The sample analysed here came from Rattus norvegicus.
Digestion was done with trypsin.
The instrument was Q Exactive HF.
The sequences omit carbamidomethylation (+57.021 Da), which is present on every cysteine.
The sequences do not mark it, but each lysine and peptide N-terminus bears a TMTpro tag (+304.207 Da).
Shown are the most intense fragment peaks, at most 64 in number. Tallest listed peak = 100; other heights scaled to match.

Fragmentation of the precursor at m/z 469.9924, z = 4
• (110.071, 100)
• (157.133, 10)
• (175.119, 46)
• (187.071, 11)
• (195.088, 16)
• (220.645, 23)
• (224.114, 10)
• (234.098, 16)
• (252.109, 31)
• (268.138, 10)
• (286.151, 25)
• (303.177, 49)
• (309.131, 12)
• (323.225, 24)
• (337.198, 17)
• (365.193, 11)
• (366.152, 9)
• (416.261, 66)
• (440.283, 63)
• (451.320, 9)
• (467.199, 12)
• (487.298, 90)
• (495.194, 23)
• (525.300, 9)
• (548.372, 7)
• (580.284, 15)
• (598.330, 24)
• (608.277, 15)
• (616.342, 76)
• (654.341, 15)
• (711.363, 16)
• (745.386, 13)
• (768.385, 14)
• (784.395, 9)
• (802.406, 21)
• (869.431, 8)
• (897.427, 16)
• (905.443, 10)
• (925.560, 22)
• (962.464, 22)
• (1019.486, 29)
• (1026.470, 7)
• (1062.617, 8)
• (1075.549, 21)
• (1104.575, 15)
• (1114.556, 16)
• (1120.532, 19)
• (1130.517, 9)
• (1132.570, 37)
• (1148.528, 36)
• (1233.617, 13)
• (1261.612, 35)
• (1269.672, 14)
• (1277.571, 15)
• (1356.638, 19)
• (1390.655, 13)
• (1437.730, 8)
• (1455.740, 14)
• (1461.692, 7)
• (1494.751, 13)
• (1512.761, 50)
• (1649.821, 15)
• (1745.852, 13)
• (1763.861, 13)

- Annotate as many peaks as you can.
  175.119 [y1 +R], 303.177 [y2 +Q], 416.261 [y3 +L], 487.298 [y4 +A], 616.342 [y5 +E], 745.386 [y6 +E], 802.406 [y7 +G], 1075.549 [b8], 1132.570 [b9 +G], 1261.612 [b10 +E], 1390.655 [b11 +E], 1461.692 [b12 +A], 286.151 [y2-NH3], 598.330 [y5-H2O], 784.395 [y7-H2O], 1114.556 [b9-H2O], 1104.575 [a9], 1233.617 [a10], 187.071 [internal-GE], 195.088 [internal-GH], 252.109 [internal-GGH], 309.131 [internal-GGHG], 110.071 [imm(H)]

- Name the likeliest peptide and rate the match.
  IGGHGGEYGEEALQR (0.99)